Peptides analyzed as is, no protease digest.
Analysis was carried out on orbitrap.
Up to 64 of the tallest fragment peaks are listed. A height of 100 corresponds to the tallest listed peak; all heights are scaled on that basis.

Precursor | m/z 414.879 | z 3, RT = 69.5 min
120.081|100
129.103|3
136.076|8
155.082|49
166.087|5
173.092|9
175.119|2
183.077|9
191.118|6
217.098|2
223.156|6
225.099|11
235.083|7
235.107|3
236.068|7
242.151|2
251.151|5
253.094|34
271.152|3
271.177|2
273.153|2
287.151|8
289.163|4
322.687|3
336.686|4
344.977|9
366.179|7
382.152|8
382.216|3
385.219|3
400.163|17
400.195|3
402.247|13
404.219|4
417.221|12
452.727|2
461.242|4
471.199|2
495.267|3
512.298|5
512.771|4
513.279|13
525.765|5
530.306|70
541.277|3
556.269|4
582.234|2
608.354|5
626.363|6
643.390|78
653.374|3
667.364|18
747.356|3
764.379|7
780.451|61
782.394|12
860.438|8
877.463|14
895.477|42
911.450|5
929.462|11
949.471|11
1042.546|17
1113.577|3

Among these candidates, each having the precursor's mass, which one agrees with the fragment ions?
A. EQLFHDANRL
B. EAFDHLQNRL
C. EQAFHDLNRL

B
How many b and y ions match? 3 for A, 8 for B and 3 for C.

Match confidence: 99%
What each peak is: 402.247: y3; 530.306: y4; 643.390: y5; 780.451: y6; 895.477: y7; 1042.546: y8; 1113.577: y9; 556.269: b9++; 271.177: y2-NH3; 385.219: y3-NH3; 512.298: y4-H2O; 513.279: y4-NH3; 626.363: y5-NH3; 382.216: y6-NH3++; 877.463: y7-H2O; 512.771: y8-H2O++; 183.077: b2-H2O; 582.234: b5-H2O; 173.092: a2; 223.156: int. HL-CO; 225.099: int. DH-CO; 242.151: int. LQ; 251.151: int. HL; 253.094: int. DH; 271.152: int. NR; 366.179: int. DHL; 400.163: int. FDH; 471.199: int. AFDH; 120.081: immonium F